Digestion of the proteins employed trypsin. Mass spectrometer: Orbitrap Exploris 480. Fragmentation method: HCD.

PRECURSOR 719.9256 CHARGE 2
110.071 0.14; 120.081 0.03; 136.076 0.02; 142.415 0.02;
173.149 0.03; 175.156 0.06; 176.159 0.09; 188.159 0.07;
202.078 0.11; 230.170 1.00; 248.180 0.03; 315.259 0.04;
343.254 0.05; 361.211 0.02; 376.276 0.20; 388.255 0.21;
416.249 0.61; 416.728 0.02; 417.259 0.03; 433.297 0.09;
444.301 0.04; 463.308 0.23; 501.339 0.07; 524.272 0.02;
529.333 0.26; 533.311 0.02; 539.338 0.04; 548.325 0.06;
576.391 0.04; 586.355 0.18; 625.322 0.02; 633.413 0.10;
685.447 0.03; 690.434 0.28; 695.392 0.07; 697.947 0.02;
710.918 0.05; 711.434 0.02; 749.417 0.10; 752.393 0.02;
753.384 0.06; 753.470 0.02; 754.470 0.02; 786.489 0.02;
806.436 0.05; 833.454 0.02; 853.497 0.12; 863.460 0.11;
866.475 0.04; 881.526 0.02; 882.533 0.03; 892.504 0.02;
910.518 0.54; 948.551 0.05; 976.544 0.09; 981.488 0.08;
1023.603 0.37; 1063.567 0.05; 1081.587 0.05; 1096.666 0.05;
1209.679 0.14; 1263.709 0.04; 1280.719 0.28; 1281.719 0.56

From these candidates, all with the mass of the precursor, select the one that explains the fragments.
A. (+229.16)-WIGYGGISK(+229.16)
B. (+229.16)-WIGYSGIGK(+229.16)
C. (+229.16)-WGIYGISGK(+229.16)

Best fit: A

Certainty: 99%
Peak annotations: 376.276 = y1+, 463.308 = y2+, 576.391 = y3+, 633.413 = y4+, 690.434 = y5+, 853.497 = y6+, 910.518 = y7+, 1023.603 = y8+, 416.249 = b1+, 529.333 = b2+, 586.355 = b3+, 749.417 = b4+, 806.436 = b5+, 863.460 = b6+, 976.544 = b7+, 1063.567 = b8+, 892.504 = y7-H2O+, 388.255 = a1+, 501.339 = a2+, 948.551 = a7+, 710.918 = precursor-H2O++, 136.076 = immonium Y, 230.170 = whole tag